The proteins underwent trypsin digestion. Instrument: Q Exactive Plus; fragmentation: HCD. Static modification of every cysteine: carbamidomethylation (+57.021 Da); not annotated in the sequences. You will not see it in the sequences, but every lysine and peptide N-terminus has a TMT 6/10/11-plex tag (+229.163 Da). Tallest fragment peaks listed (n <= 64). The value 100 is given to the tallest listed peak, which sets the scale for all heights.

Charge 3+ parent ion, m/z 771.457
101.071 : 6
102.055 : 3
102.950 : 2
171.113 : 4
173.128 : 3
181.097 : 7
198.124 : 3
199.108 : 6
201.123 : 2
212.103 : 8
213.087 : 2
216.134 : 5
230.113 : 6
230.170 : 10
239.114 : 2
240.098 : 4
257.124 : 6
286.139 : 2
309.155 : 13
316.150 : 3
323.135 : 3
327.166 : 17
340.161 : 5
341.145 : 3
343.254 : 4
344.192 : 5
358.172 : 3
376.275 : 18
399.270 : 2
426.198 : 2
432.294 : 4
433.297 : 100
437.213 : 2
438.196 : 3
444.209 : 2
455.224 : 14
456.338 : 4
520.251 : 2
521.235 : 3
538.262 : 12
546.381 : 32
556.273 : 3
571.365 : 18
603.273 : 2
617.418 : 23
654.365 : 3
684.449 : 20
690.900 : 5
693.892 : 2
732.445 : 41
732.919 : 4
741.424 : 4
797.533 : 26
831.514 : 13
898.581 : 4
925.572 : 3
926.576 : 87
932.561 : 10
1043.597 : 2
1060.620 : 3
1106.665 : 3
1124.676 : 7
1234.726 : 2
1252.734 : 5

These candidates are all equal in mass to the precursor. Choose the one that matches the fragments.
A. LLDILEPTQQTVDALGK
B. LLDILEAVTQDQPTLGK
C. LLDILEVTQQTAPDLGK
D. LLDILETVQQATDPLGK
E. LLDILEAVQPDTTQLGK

A - LLDILEPTQQTVDALGK.

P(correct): 0.99
Interpreted peaks: [(101.07, "Imm-Q"), (102.06, "Imm-E"), (171.11, "int LG"), (173.13, "int TV-CO"), (181.10, "int PT-H2O"), (199.11, "int PT"), (201.12, "int TV"), (212.10, "int TQ-H2O"), (230.11, "int TQ"), (230.17, "whole tag"), (257.12, "int QQ"), (286.14, "int VDA"), (309.16, "int PTQ-H2O"), (316.15, "int TVD"), (327.17, "int PTQ"), (340.16, "int TQQ-H2O"), (343.25, "b1"), (358.17, "int TQQ"), (376.28, "y1"), (433.30, "y2"), (444.21, "int QTVD"), (455.22, "int PTQQ"), (456.34, "b2"), (546.38, "y3"), (556.27, "int PTQQT"), (571.37, "b3"), (617.42, "y4"), (684.45, "b4"), (693.89, "y11^2"), (732.45, "y5"), (797.53, "b5"), (831.51, "y6"), (898.58, "a6"), (926.58, "b6"), (932.56, "y7"), (1043.60, "y8-NH3"), (1060.62, "y8"), (1106.67, "b8-H2O"), (1124.68, "b8"), (1234.73, "b9-H2O"), (1252.73, "b9")]